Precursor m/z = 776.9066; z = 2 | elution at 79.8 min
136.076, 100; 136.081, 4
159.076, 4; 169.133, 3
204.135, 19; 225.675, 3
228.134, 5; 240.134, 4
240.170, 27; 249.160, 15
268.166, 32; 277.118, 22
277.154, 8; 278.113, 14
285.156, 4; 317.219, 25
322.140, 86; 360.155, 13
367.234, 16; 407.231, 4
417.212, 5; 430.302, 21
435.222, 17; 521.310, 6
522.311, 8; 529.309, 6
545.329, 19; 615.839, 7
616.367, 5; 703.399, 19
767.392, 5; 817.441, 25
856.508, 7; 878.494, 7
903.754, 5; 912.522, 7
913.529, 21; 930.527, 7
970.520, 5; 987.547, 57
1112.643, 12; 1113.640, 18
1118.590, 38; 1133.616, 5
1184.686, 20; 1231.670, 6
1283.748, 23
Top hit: none found

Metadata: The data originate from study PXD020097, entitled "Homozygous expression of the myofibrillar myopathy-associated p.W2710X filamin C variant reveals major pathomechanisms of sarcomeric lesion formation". The sample is from Mus musculus. Recorded for this sample: material: soleus muscle fiber sarcoplasm, laser-microdissected; extract: tryptic digest. Enzyme used for proteolysis: trypsin. Instrument | Q Exactive.